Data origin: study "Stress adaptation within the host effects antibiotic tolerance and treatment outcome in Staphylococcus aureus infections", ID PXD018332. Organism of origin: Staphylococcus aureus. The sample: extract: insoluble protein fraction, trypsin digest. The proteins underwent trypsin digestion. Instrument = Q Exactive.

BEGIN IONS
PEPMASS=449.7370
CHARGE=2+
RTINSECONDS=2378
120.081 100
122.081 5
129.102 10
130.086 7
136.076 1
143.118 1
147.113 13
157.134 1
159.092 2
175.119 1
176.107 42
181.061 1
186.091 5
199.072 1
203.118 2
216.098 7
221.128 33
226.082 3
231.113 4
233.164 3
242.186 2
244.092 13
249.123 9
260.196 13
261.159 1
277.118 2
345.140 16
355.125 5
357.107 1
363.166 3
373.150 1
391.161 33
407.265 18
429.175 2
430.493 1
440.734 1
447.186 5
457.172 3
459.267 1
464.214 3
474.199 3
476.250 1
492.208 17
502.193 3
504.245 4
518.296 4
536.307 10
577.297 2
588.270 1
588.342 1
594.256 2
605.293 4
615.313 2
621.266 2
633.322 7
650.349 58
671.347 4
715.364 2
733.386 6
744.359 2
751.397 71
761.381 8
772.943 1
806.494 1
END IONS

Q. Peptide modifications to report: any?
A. No, none.

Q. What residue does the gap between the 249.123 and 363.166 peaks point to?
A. The residue matching the gap of 114.043 is asparagine (N), residue mass 114.043.

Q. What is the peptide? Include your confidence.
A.
* FTNEFIK, probability 0.99

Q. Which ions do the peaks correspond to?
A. Imm-F = 120.081, y1-H2O = 129.102, y1-NH3 = 130.086, y1 = 147.113, internal TN = 216.098, a2 = 221.128, internal NE-H2O = 226.082, b2-H2O = 231.113, internal FI-CO = 233.164, y2-H2O = 242.186, internal NE = 244.092, b2 = 249.123, y2 = 260.196, internal FI = 261.159, internal EF = 277.118, internal TNE = 345.140, b3 = 363.166, internal NEF-H2O = 373.150, internal NEF = 391.161, y3 = 407.265, precursor-H2O^2 = 440.734, a4 = 464.214, b4-H2O = 474.199, b4 = 492.208, internal NEFI = 504.245, y4-H2O = 518.296, y4 = 536.307, b5-H2O = 621.266, y5-NH3 = 633.322, y5 = 650.349, y6-H2O = 733.386, y6 = 751.397

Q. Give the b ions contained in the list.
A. b2, b3 and b4.

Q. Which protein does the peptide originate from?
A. Chromosomal replication initiator protein DnaA (dnaA, P68867), residues 190 to 196 (other genes whose proteins hold it: 1).

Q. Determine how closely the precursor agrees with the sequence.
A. From the calculated m/z, 449.7371, an error of -0.2 ppm follows.

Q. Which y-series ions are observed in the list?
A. y1, y2, y3, y4, y5 and y6.